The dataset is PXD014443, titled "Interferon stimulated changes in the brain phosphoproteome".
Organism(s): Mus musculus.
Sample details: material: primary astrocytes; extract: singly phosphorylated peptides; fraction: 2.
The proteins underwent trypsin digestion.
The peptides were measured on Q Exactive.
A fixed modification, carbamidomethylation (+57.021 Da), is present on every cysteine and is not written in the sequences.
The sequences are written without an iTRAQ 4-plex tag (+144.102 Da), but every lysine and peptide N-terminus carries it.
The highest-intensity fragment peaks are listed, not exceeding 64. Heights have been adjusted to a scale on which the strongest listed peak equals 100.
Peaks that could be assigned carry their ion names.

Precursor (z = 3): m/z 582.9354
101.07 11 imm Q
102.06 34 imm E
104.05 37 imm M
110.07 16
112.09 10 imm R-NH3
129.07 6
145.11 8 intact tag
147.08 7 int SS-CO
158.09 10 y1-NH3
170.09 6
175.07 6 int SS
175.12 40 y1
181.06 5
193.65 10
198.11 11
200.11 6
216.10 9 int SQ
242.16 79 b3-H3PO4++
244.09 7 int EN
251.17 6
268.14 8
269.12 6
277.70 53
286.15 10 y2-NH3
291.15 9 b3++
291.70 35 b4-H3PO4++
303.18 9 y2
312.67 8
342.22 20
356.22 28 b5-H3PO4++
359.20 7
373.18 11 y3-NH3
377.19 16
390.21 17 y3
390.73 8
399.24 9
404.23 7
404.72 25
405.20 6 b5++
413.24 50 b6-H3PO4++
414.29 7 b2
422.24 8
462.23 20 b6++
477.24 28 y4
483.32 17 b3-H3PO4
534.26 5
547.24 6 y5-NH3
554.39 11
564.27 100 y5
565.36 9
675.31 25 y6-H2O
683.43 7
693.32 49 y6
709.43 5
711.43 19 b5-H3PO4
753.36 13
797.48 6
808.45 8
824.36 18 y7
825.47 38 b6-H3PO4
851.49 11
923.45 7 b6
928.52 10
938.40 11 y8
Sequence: RLS(+79.97)VENMESSSQR, almost certain
Mods: phosphorylation on S3
Elemental formula: C63[13C]3H116N22[15N]O28PS
Monoisotopic mass: 1745.7889 Da
Mass error: -2.6 ppm
Intensity explained: 70%
Cleavages seen: 10 of 12
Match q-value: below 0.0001
From protein: E3 ubiquitin-protein ligase RLIM (Rlim, Q9WTV7)
Organism: Mus musculus
Neutral mass: 1745.784 Da
Order taken from the database: R1-L2, V4-E5